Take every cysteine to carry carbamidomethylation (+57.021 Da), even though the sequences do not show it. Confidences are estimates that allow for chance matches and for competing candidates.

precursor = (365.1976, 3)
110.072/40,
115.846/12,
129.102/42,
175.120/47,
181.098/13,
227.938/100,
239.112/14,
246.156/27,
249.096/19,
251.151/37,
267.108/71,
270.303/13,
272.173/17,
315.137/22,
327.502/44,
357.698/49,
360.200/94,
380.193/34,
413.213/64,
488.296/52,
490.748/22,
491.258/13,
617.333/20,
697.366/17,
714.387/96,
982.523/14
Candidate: LHEPEKNAR, 99%
PTMs: none; Formula: C46H76N16O15; Precursor mass error: +3.1 ppm; Cleavages seen: 8 of 8; Order not fixed by the main ion series: none
What each peak is: {"y6+": 714.387, "y3+": 360.200, "internal-HE": 267.108, "y7-H2O++": 413.213, "y4+": 488.296, "y6++": 357.698, "y1+": 175.120, "y8+++": 327.502, "imm. H": 110.072, "b2+": 251.151, "b3+": 380.193, "y2+": 246.156, "y8++": 490.748, "y5+": 617.333, "internal-HE-H2O": 249.096, "y6-NH3+": 697.366, "internal-HE-CO": 239.112}

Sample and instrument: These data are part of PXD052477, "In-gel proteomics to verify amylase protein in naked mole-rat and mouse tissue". The study's record names Mus musculus and Heterocephalus glaber. Experimental condition: extract: in-gel tryptic digest. Protein digestion was performed with trypsin. MS/MS on Orbitrap Exploris 480, fragmentation by HCD.